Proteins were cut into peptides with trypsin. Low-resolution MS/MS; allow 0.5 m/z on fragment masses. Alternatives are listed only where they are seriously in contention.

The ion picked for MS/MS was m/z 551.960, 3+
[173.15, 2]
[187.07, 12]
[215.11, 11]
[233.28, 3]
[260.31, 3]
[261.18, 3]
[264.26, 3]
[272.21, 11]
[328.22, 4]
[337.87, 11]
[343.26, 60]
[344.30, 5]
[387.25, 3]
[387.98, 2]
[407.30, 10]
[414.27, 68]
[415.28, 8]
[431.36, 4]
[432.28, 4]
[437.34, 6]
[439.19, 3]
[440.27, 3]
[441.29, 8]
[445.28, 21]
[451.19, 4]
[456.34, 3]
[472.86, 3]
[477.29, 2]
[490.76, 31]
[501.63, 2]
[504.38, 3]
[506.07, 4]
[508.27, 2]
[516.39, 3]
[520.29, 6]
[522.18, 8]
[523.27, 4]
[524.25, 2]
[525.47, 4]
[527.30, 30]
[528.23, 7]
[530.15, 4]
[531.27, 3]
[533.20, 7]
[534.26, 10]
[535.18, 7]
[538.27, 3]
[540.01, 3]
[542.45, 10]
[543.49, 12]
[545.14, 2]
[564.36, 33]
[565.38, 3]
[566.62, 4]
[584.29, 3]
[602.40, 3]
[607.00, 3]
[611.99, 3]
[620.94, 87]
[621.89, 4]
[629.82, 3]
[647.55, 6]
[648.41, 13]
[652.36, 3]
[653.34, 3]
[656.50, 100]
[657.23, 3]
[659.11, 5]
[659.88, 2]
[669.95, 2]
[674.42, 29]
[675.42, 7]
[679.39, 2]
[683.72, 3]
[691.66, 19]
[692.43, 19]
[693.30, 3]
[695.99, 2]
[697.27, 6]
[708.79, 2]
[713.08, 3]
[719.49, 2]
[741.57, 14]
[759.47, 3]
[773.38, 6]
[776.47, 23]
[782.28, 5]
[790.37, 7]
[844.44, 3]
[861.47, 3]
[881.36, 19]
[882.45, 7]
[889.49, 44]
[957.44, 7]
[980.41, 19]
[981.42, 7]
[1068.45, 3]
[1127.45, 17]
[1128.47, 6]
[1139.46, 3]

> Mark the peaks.
272.21 is y2; 343.26 is y3; 414.27 is y4; 527.30 is y5; 674.42 is y6; 337.87 is y6(2+); 773.38 is y7; 387.25 is y7(2+); 602.40 is y11(2+); 741.57 is y13(2+); 173.15 is b2; 451.19 is b4; 522.18 is b5; 782.28 is b7; 881.36 is b8; 441.29 is b8(2+); 980.41 is b9; 490.76 is b9(2+); 1127.45 is b10; 564.36 is b10(2+); 620.94 is b11(2+); 656.50 is b12(2+); 691.66 is b13(2+); 415.28 is y4 iso1; 528.23 is y5 iso1; 675.42 is y6 iso1; 882.45 is b8 iso1; 981.42 is b9 iso1; 1128.47 is b10 iso1

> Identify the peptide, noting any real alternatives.
TADYAPYVVFIAAPR
ID confidence: high

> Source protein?
Peripheral plasma membrane protein CASK (A0A8W8IPP4), residues 862 to 876 (other genes whose proteins hold it: 2).

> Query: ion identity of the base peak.
The peak at m/z 656.50 is the ion b12(2+), which here means the first 12 residues (TADYAPYVVFIA), charge 2+.

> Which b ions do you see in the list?
b2, b4, b5, b7, b8, b9, b10, b11, b12 and b13.

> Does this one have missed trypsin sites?
None present.